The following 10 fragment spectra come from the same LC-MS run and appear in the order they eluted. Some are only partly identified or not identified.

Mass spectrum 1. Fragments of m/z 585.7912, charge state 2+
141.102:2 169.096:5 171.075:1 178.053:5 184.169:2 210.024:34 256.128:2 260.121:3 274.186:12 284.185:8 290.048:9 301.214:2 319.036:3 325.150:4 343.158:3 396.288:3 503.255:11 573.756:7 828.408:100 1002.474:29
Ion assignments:
828.41 y8
1002.47 y10
274.19 y2
503.26 y5
169.10 b2
325.15 b4-18
343.16 b4
141.10 a2
256.13 b3
Putative peptide: PASSPEVGGDVR
Probability: 0.90
Modifications: none; Calculated monoisotopic mass: 1169.5677 Da; Explained intensity: 69%; Measured neutral mass: 1169.568 Da

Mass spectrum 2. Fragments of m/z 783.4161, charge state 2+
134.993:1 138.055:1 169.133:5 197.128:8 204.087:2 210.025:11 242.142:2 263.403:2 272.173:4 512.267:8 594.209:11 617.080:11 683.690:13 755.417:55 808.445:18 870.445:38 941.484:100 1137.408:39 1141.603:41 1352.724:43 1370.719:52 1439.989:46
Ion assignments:
941.48 y9
755.42 y7
1141.60 y11
870.45 y8
197.13 b2
512.27 b5
169.13 a2
272.17 y2
Putative peptide: PVLDSLADANAQVPR
Probability: 0.99
Modifications: none; Calculated monoisotopic mass: 1564.8209 Da; Explained intensity: 51%; Measured neutral mass: 1564.818 Da

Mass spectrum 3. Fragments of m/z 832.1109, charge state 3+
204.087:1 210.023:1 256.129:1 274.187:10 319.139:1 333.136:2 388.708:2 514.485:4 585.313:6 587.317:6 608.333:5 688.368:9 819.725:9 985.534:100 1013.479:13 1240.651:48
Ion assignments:
985.53 y9
1240.65 y12
274.19 y2
688.37 y6
587.32 y5
585.31 b6-18
256.13 PGT internal
Putative peptide: ITAYGPPTLPTAAPGTPTVTPTDVR
Probability: 0.60
Could also be: something unlisted (confidence 0.40)
Measured neutral mass: 2493.311 Da

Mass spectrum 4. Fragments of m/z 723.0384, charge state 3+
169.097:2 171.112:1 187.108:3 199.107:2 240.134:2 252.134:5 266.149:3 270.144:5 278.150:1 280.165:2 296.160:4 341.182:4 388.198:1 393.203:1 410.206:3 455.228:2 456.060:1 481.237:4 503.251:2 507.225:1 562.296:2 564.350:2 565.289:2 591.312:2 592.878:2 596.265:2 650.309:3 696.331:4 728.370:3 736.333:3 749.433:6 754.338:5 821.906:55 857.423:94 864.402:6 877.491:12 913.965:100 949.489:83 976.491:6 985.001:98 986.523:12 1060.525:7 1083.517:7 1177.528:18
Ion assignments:
913.97 y16^2+
985.00 y18^2+
857.42 y15^2+
949.49 y17^2+
821.91 y14^2+
1177.53 b12
877.49 y7
976.49 y18-17^2+
749.43 y6
270.14 b3
252.13 b3-18
341.18 b4
169.10 PA internal
199.11 b2
564.35 y4
240.13 PAA internal
171.11 a2
Putative peptide: TPAALASTPTDEIQNAIIYR with a sodium ion in place of a proton (+21.982 Da); the site is not settled
Probability: 0.40
Could also be: something unlisted (confidence 0.60)
Measured neutral mass: 2166.093 Da

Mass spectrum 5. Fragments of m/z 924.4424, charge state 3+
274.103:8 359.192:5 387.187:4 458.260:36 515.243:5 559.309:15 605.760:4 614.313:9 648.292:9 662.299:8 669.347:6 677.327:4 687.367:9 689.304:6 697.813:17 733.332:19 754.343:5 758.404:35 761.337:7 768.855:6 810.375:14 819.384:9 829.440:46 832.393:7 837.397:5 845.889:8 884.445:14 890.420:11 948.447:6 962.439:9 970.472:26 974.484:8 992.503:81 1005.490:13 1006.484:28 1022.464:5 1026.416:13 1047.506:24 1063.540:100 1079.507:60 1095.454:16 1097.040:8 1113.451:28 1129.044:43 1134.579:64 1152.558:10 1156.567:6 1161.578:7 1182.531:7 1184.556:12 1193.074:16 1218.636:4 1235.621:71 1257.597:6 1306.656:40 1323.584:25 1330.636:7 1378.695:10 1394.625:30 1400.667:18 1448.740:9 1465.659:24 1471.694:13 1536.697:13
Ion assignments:
1063.54 y10
992.50 y9
1235.62 y12
1134.58 y11
1079.51 y22^2+
829.44 y8
1129.04 y23^2+
1306.66 y13
458.26 y4
758.40 y7
1394.63 b14
1113.45 b11
970.47 y20^2+
1323.58 b13
1047.51 y22-64^2+
1465.66 b15
1193.07 y24^2+
559.31 y5
1026.42 b10
1536.70 b16
1184.56 y24-17^2+
687.37 y6
1448.74 y15
614.31 b6
274.10 b3
1097.04 y23-64^2+
832.39 b8
515.24 b5
359.19 a4
387.19 b4
Putative peptide: SADIQVM(+15.99)AGDSPLAAATAAYAAQTPVDK with a sodium ion in place of a proton (+21.982 Da) (unlocalised)
Probability: 0.90
Measured neutral mass: 2770.305 Da

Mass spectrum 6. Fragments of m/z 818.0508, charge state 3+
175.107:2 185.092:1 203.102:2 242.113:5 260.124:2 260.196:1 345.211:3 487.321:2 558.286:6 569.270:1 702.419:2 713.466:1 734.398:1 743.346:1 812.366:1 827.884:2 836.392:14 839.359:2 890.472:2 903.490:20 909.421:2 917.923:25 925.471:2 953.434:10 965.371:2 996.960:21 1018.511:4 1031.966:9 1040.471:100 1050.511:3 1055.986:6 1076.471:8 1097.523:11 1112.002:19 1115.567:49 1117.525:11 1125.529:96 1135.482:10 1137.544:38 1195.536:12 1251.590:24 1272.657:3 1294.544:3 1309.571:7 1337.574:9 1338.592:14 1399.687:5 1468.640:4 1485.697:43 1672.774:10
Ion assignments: none made
Putative peptide: unidentified
Measured neutral mass: 2451.131 Da

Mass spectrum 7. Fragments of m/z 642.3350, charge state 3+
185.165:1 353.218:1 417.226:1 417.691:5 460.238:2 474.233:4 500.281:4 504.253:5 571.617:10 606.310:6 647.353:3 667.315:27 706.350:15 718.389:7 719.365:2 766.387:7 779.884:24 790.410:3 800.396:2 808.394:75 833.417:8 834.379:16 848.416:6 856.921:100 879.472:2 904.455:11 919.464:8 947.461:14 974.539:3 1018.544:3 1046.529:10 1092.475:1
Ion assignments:
856.92 y16^2+
808.39 y15^2+
667.32 y6
779.88 y14^2+
706.35 y13^2+
571.62 y16^3+
1046.53 b10
833.42 b8
766.39 y7
848.42 y16-17^2+
504.25 y5
879.47 y8
185.17 a2
Putative peptide: LVPGFEAPVNLVYSAGNR, carrying a sodium ion in place of a proton (+21.982 Da) at an undetermined site
Probability: 0.90
Measured neutral mass: 1923.983 Da

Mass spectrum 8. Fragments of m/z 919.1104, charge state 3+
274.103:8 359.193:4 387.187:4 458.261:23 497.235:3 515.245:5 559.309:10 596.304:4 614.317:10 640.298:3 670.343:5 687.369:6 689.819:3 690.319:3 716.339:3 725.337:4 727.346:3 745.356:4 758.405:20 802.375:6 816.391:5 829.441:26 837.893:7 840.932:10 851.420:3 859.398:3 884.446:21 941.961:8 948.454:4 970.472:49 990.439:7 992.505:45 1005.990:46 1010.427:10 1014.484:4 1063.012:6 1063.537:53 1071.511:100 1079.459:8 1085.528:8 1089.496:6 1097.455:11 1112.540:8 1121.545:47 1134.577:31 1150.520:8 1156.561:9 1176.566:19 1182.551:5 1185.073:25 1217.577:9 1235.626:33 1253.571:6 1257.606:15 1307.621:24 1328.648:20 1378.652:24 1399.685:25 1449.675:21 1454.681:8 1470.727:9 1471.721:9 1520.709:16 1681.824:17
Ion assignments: none made
Putative peptide: no confident match
Measured neutral mass: 2754.309 Da

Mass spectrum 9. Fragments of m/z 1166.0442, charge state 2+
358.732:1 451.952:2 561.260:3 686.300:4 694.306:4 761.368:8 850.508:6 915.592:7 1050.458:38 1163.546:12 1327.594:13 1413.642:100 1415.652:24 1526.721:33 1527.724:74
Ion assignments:
1413.64 y12
1527.72 y13 isotope
1050.46 y9
1526.72 y13
1163.55 y10
761.37 y6
686.30 b7-18
Putative peptide: SSDEITAVLSYLSSDTWANNR with an M+2 precursor
Probability: 0.90
Modifications: none; Calculated monoisotopic mass: 2328.0870 Da; Explained intensity: 82%; Measured neutral mass: 2330.074 Da (M+2 peak)

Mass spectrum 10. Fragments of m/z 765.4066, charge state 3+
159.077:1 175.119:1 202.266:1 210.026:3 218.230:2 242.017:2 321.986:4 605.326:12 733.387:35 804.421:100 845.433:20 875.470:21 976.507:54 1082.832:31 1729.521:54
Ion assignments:
804.42 y7
976.51 y9
733.39 y6
605.33 y5
159.08 b2
175.12 y1
Putative peptide: SAGVSDYGLVIALATAAQESTLR with an M+1 precursor
Probability: 0.90
Modifications: none; Calculated monoisotopic mass: 2292.1961 Da; Explained intensity: 59%; Measured neutral mass: 2293.198 Da (M+1 peak)

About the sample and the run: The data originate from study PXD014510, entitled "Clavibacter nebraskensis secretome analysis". This sample is of Clavibacter nebraskensis NCPPB 2581 origin. Sample conditions: material: bacterial secretome; strain: DOAB232 (weakly aggressive); medium: tomato xylem sap (non-host). The digestion used trypsin. Which instrument? Q Exactive.